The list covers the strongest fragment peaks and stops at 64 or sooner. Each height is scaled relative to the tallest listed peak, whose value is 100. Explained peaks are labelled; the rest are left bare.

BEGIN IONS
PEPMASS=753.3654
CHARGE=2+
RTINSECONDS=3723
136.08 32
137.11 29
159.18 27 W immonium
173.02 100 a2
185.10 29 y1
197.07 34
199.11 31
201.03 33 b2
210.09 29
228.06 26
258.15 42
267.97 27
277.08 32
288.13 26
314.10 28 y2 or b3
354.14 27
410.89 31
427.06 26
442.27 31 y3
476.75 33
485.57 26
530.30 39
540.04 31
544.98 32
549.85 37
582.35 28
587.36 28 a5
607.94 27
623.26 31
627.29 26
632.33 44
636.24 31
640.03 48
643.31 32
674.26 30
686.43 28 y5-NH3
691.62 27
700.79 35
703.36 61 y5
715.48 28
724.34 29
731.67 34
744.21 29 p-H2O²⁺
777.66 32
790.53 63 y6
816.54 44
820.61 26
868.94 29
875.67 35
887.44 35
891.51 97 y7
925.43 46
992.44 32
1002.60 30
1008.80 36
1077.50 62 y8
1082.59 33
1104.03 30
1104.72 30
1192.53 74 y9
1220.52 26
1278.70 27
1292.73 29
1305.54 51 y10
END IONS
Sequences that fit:
1. SILDWTSFNQER[Label:13C(6)15N(4)] (confidence 99%)
Chemical formula: C60[13C]6H98N14[15N]4O22; Share of listed intensity explained: 32%; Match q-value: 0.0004; From protein: Alpha-galactosidase A (GLA, P06280); Protein positions: 241-252; Protein's organism: Homo sapiens

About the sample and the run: Sample origin: Homo sapiens. Sample conditions: strain: HEK293 Flp-In T-REx; material: whole cell lysate; medium: SILAC DMEM high glucose with 10% dialyzed FBS; time: 72 h after siRNA transfection; silac mix: TRABD siRNA versus non-targeting siRNA. The sample was digested using trypsin. The fragmentation method was HCD, and the measurements were made on Orbitrap Ascend. Fragments were measured at unit resolution, so match them within 0.5 m/z.